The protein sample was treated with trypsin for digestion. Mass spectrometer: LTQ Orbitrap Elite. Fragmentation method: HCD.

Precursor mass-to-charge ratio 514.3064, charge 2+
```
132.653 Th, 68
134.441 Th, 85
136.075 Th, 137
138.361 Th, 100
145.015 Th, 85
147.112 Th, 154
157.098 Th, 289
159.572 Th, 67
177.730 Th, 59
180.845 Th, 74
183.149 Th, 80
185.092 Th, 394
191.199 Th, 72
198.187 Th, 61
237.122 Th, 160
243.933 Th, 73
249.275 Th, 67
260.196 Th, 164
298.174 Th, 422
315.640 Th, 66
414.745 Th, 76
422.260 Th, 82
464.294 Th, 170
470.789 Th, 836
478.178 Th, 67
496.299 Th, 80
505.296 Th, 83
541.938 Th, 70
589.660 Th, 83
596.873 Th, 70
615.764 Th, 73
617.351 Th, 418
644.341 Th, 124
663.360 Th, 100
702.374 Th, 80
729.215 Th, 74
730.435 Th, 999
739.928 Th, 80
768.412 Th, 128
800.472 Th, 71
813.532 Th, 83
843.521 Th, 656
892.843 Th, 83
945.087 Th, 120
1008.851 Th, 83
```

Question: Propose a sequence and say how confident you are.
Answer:
  SPIIK[Succinyl]ELK (prob. 99%)

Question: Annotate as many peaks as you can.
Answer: 147.112 = y1, 157.098 = a2, 185.092 = b2, 260.196 = y2, 298.174 = b3, 422.260 = y6^2, 470.789 = y7^2, 505.296 = parent-H2O^2, 617.351 = y4, 730.435 = y5, 768.412 = b6, 843.521 = y6

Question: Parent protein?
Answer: ATP-dependent molecular chaperone HSC82 (HSC82, P15108), residues 615 to 622 (shared; other genes: 1).

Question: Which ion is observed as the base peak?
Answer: m/z: 730.435 | Ion: y5 | Description: the last 5 residues (IKELK), charge 1+